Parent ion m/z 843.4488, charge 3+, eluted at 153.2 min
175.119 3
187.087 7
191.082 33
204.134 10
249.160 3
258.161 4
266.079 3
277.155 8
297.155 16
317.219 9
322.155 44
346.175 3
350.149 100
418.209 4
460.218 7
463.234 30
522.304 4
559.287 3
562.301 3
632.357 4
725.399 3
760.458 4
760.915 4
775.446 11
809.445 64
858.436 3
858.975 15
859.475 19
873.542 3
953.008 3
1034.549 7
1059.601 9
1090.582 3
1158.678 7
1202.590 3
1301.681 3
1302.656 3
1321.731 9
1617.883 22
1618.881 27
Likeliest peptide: YWIYWVPAQYVDAIKDTVLGK
Confidence: almost certain
Calculated mass: 2527.3151 Da | Bond coverage: 14 of 20 | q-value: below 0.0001
Interpreted peaks: {"y2": 204.134, "y3": 317.219, "y6": 632.357, "y7": 760.458, "y8": 873.542, "y10": 1059.601, "y11": 1158.678, "y12": 1321.731, "y13++": 725.399, "y14++": 760.915, "y15": 1617.883, "y15++": 809.445, "y16++": 858.975, "b2": 350.149, "b3": 463.234, "a2": 322.155, "internal IY-CO": 249.160, "internal IY": 277.155, "internal PAQ": 297.155, "internal PAQY": 460.218, "internal PAQYV": 559.287, "internal IYWV": 562.301, "y16++ iso1": 859.475, "y15 iso1": 1618.881}

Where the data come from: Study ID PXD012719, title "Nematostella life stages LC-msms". The sample under study is from Nematostella vectensis. The enzyme used for digestion was trypsin. Tandem mass spectra were obtained on Q Exactive by means of HCD fragmentation.